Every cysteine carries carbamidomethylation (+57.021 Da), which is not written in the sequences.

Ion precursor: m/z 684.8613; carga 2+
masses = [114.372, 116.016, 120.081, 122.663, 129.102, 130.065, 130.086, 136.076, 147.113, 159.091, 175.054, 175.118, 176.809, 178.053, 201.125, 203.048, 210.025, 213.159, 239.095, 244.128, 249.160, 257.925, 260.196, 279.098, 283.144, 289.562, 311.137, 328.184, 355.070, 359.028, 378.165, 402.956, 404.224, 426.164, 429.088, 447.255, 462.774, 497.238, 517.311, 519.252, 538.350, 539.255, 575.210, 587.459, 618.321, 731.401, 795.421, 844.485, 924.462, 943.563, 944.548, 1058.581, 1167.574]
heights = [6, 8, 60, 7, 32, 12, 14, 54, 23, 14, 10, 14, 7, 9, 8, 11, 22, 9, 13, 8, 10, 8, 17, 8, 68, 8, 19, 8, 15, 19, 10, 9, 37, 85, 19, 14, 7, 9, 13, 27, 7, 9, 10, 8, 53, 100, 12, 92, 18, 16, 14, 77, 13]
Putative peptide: FYDVLLVDTAGR, probability 99%
Modifications: none | Intensity explained: 61% | Bond coverage: 8 of 11 | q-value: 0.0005 | Observed mass: 1367.708 Da | Order taken from the database: F1-Y2, T9-G11
Fragment assignments:
120.081  imm F
136.076  imm Y
175.118  y1
213.159  int(VL)
279.098  int(YD)
283.144  a2
311.137  b2
328.184  int(DVL)
378.165  int(YDV)
404.224  y4
426.164  b3
519.252  y5
618.321  y6
731.401  y7
844.485  y8
1058.581  y10

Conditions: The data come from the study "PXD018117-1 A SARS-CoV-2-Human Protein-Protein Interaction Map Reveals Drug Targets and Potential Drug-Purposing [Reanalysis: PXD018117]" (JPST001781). Affinity-purification mass spectrometry was used to map physical interactions between 26 SARS-CoV-2 proteins, used as baits, and human host proteins in cultured human cells, to find druggable host factors. Protease used: trypsin. Spectrometer: Q Exactive Plus.